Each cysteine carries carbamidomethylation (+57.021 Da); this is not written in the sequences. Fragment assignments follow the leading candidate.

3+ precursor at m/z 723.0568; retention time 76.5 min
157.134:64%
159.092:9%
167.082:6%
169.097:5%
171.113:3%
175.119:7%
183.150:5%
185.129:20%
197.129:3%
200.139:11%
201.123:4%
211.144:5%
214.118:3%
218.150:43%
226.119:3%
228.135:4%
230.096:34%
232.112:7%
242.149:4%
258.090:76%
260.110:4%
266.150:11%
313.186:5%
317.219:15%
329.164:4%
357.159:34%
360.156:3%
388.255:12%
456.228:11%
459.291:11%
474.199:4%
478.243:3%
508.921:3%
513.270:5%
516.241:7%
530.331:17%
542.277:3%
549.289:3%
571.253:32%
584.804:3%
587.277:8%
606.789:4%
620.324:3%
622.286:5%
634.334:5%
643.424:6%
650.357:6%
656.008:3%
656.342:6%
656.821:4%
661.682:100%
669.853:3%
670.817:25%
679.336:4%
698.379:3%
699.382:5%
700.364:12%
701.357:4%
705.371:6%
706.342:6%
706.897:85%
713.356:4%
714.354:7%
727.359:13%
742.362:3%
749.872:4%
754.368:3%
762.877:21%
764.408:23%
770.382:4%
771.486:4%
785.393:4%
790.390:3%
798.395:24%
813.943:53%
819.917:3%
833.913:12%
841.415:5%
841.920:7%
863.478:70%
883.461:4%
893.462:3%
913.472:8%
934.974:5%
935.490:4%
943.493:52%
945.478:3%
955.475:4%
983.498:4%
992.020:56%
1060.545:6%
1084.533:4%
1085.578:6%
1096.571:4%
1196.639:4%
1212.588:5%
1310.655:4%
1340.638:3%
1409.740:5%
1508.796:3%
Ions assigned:
218.150 → y2 +AK
317.219 → y3 +V
388.255 → y4 +A
459.291 → y5 +A
530.331 → y6 +A
650.357 → y12^2
706.897 → y13^2 +I
764.408 → y14^2 +D
813.943 → y15^2 +V
863.478 → y16^2 +V
943.493 → y17^2 +C
992.020 → y18^2 +P
661.682 → y18^3
699.382 → y19^3 +L
185.129 → b2 +AL
762.877 → b13^2
200.139 → y2-H2O
201.123 → y2-NH3
698.379 → y13-NH3^2
934.974 → y17-NH3^2
983.498 → y18-NH3^2
754.368 → b13-NH3^2
157.134 → a2
171.113 → internal AV
183.150 → internal LP-CO
211.144 → internal LP
214.118 → internal AAA
230.096 → internal PC-CO
242.149 → internal QI
258.090 → internal PC
313.186 → internal QIA
357.159 → internal PCV
456.228 → internal PCVV
474.199 → internal CVVD
571.253 → internal PCVVD
Hits:
  ALPCVVDIRDEQQIAAAVAK (99%)
PTMs: only the fixed ones
Molecular formula: C93H159N27O30S
Monoisotopic mass: 2166.1467 Da
Bond coverage: 14 of 19
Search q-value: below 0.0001
Source protein: Oxidoreductase, short chain dehydrogenase/reductase family (MXAN_7310, Q1CW00)
Residues: 64-83
Protein's organism: Myxococcus xanthus
Observed mass: 2166.149 Da
Residues whose order the peaks leave open: R9-Q13, A19-K20

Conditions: Organism of origin: Myxococcus xanthus DK 1622. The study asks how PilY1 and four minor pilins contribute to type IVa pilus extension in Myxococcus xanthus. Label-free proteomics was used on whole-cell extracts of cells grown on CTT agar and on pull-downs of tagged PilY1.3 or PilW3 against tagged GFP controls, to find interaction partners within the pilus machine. Experimental condition: strain: DK1622 derivative. Protein digestion was performed with trypsin. For these measurements the instrument was Q Exactive.